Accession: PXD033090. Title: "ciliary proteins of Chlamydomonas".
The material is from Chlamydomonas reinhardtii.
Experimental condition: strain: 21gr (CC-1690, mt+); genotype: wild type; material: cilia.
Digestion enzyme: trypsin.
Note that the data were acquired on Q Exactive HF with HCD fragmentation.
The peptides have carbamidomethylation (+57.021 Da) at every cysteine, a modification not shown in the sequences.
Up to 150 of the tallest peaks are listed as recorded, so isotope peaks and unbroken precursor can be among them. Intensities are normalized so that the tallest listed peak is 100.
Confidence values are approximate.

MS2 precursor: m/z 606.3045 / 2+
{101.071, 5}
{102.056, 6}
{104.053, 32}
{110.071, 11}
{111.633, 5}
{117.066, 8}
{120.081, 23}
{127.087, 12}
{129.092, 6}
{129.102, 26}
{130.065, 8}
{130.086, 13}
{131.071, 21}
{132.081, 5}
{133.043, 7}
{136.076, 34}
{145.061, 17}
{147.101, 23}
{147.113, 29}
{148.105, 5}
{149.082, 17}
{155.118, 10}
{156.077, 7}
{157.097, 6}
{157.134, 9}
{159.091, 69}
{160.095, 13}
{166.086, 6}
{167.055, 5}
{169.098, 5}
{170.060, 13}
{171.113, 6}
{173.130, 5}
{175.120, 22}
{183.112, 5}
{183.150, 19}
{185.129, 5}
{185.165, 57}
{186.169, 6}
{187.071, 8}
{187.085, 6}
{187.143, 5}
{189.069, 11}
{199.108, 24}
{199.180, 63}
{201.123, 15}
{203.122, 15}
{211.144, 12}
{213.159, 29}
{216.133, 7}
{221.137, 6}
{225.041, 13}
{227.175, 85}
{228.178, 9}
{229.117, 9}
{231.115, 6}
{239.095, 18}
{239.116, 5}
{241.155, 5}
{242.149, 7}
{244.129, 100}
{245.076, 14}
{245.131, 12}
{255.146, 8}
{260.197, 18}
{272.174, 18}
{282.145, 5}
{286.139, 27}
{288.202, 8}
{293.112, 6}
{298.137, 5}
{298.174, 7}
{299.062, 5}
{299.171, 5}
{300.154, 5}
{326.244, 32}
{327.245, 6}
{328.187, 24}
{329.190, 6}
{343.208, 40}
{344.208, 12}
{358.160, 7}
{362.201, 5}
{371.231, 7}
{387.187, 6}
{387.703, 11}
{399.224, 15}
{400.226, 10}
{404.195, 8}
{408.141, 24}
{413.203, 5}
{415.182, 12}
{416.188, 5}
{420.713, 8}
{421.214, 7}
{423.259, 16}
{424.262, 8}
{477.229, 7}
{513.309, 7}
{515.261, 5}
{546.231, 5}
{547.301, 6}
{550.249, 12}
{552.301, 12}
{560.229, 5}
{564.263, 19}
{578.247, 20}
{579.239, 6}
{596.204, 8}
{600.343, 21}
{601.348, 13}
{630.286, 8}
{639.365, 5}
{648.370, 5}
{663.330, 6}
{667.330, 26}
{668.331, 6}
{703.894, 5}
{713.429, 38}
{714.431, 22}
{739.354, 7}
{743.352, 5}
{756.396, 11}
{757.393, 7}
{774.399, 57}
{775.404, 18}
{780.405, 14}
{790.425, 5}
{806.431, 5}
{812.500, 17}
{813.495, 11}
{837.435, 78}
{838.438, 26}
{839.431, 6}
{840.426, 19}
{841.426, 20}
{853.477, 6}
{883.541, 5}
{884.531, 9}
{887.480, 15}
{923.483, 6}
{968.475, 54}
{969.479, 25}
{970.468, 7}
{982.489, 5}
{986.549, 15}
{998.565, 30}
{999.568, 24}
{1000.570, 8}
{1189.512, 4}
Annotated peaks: 147.11 is y1 | 260.20 is y2 | 423.26 is y3 | 552.30 is y4 | 667.33 is y5 | 837.44 is y7 | 968.48 is y8 | 145.06 is b2 | 244.13 is b3 | 129.10 is y1-H2O | 130.09 is y1-NH3 | 117.07 is a2 | 216.13 is a3 | 286.14 is internal GID | 358.16 is internal IDE | 408.14 is internal DEY | 415.18 is internal GIDE | 102.06 is imm E | 104.05 is imm M | 136.08 is imm Y | 245.13 is b3 M+1 | 416.19 is internal GIDE M+1 | 424.26 is y3 M+1 | 668.33 is y5 M+1 | 838.44 is y7 M+1 | 969.48 is y8 M+1
Likeliest peptide: SGVMGIDEYIK
Certainty: confident, 99%
PTMs: none; Molecular formula: C53H86N12O18S; Monoisotopic mass: 1210.5904 Da; Precursor mass error: +3.4 ppm; Explained intensity: 28%; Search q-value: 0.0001; Protein: Uncharacterized protein (CHLRE_06g283100v5, A8J250); Residues: 95-105; Taxon: Chlamydomonas reinhardtii; Order not fixed by the main ion series: S1-G2, G5-I6
Another precursor seems to contribute: IIVLPISDNTK, 2+, precursor 606.86. Ions: 227.18 is b2 | 326.24 is b3 | 362.20 is y3 | 477.23 is y4 | 564.26 is y5 | 774.40 is y7 | 887.48 is y8 | 986.55 is y9